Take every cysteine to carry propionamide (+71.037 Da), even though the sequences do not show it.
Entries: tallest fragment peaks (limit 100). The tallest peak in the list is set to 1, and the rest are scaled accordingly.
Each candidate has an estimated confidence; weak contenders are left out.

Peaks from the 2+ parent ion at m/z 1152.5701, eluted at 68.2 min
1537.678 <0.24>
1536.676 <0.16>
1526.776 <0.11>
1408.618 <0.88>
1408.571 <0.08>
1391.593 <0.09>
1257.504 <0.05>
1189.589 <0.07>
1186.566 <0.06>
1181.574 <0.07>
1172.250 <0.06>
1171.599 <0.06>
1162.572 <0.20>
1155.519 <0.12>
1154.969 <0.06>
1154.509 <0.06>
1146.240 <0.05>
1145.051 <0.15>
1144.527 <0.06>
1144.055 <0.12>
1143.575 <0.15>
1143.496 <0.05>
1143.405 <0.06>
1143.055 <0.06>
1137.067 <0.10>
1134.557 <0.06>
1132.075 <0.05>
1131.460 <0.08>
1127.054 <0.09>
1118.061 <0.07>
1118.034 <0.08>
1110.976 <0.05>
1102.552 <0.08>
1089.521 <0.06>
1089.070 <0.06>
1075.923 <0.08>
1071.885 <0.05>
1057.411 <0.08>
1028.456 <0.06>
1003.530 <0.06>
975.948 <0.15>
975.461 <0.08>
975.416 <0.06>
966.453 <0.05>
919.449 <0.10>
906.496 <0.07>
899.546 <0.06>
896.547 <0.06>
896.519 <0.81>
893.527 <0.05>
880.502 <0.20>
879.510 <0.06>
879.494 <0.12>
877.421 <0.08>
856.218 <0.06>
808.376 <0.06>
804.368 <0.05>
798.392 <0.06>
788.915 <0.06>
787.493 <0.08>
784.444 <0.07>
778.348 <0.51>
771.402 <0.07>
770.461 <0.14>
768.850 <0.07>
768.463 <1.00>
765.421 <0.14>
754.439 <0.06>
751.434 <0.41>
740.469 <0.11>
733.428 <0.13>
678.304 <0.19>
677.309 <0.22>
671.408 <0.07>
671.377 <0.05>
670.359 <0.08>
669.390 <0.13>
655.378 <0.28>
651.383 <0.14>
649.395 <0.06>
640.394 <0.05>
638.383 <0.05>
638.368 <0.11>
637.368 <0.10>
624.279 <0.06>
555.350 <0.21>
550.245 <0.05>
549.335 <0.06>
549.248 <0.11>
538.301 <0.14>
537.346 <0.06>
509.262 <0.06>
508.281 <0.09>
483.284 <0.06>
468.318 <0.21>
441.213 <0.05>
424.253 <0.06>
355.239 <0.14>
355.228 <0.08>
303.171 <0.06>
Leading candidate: GALILSNVQPSDTMVTQCEAR - secure, 99%
Calculated mass: 2303.1250 Da
Matched intensity: 51%
Bonds covered: 10 of 20
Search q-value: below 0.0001
Protein match: Neural cell adhesion molecule L1 (L1CAM, P32004)
Residues: 387-407
Residues whose order the peaks leave open: G1-I4, P10-M14, C18-R21
Identified fragments:
549.248 → y(4)
677.309 → y(5)
778.348 → y(6)
877.421 → y(7)
1408.618 → y(12)
1536.676 → y(13)
768.850 → y(13)^2+
975.461 → y(17)^2+
355.239 → b(4)
468.318 → b(5)
555.350 → b(6)
669.390 → b(7)
768.463 → b(8)
896.519 → b(9)
1526.776 → b(15)
1391.593 → y(12)-NH3
966.453 → y(17)-H2O^2+
537.346 → b(6)-H2O
651.383 → b(7)-H2O
751.434 → b(8)-NH3
879.494 → b(9)-NH3
740.469 → a(8)
1143.575 → precursor-H2O^2+
1144.055 → precursor-NH3^2+
1537.678 → y(13) 13C

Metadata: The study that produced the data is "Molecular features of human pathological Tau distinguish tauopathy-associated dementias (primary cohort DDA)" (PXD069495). Taxon: Homo sapiens. Sample conditions: material: cerebral cortex; clinical group: chronic traumatic encephalopathy; extract: sarkosyl-insoluble fraction. Digested with trypsin. Note that the instrument was timsTOF Pro.